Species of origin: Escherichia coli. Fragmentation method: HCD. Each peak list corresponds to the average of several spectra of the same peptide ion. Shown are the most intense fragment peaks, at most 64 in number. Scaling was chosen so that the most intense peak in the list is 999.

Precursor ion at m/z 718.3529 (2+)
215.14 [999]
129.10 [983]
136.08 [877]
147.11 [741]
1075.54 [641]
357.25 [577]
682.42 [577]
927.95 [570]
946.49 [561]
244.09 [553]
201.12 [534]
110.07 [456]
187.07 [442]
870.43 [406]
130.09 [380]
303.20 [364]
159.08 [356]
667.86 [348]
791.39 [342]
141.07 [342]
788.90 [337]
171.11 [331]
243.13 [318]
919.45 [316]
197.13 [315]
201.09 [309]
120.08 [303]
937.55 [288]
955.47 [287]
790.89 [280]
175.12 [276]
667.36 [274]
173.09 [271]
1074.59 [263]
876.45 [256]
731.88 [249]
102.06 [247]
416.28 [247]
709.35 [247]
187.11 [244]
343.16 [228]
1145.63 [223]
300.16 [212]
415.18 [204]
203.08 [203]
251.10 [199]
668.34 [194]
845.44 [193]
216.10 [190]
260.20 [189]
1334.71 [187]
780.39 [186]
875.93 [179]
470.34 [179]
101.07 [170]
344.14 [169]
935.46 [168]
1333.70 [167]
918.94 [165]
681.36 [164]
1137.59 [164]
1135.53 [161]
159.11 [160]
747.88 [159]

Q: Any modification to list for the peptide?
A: Yes, it bears dioxidation on M7.

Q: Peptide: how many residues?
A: Residue count: 13.

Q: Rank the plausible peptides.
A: SSSVETM(+31.99)PDLPLK - 99%

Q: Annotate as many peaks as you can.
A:
  102.06 imm E
  129.10 y1-H2O
  130.09 y1-NH3
  147.11 y1
  244.09 b3-H2O
  260.20 y2
  343.16 b4-H2O
  357.25 y3
  470.34 y4
  682.42 y6
  709.35 precursor-H2O²⁺
  845.44 y7
  946.49 y8
  1075.54 y9

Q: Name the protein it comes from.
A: Phosphoenolpyruvate synthase (ppsA, P23538), residues 473 to 485.